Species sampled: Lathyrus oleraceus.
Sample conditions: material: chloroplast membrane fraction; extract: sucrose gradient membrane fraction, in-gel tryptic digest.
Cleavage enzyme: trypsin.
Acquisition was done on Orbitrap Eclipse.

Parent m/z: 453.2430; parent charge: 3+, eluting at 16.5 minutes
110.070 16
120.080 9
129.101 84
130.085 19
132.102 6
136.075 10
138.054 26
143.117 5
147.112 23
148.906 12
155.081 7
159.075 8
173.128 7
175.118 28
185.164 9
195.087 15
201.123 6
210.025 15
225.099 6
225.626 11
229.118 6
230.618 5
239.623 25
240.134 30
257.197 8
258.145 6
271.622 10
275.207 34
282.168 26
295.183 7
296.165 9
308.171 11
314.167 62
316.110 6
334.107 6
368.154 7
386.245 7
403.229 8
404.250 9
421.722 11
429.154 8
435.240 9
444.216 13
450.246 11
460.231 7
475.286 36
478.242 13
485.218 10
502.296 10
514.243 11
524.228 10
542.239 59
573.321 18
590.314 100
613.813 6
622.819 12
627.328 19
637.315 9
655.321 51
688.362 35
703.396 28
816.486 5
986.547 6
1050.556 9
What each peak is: 147.112 is y1; 275.207 is y2; 404.250 is y3; 475.286 is y4; 590.314 is y5; 703.396 is y6; 816.486 is y7; 1050.556 is y9; 622.819 is y11^2; 308.171 is b3; 542.239 is b5; 271.622 is b5^2; 655.321 is b6; 129.101 is y1-18; 130.085 is y1-17; 257.197 is y2-18; 986.547 is y9-64; 613.813 is y11-18^2; 478.242 is b5-64; 524.228 is b5-18; 637.315 is b6-18; 143.117 is a2; 514.243 is a5; 627.328 is a6; 195.087 is GH internal; 201.123 is LD-28 internal; 225.099 is HS internal; 229.118 is LD internal; 240.134 is EK-18 internal; 258.145 is EK internal; 316.110 is DAE internal; 429.154 is GHSM(ox) internal; 485.218 is HSM(ox)I internal; 110.070 is imm. H
Putative IDs:
- IGHSM(ox)ILDAEKK - firm
Modified residues: oxidation on M5
Molecular formula: C58H100N16O19S
Precursor error: +0.0 ppm
Precursor neutral mass: 1356.707 Da
Residues the ladder does not order: G2-H3, S4-M5